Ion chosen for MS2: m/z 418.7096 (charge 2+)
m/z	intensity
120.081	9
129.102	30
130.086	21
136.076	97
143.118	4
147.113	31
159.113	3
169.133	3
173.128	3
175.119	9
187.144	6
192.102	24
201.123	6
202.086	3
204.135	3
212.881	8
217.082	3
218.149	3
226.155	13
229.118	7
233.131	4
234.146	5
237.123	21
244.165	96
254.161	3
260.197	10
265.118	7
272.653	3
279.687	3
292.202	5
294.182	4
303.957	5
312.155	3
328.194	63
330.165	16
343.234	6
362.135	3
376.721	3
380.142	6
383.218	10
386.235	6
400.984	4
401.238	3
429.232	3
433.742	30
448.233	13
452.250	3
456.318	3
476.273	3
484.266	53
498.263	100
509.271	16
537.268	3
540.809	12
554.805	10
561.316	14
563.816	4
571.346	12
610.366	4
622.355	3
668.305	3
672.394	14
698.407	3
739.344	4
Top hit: SGMILC(+57.02)R (probable)
Modifications: carbamidomethylation on C6
Bonds covered: 3 of 6
Protein match: LIM domain transcription factor LMO4 (LMO4, P61968)
Taxon: Homo sapiens
Residues whose order the peaks leave open: S1-M3, L5-C6
Peak annotations:
ion	m/z
y(1)	175.119
y(3)	448.233
y(4)	561.316
y(4)-NH3²⁺	272.653
b(5)-H2O	484.266
Likely interfering peptide: YTDLVPK, charge 2, m/z 418.23; its peaks: y(1) 147.113, y(2) 244.165, b(2) 265.118, y(3) 343.234, b(3) 380.142, y(4) 456.318, y(5) 571.346, y(6) 672.394

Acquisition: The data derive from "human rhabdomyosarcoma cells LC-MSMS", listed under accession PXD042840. Species of origin: Homo sapiens. Sample conditions: run type: blank. Proteins were subjected to digestion with trypsin. Instrument: Q Exactive HF; fragmentation: HCD.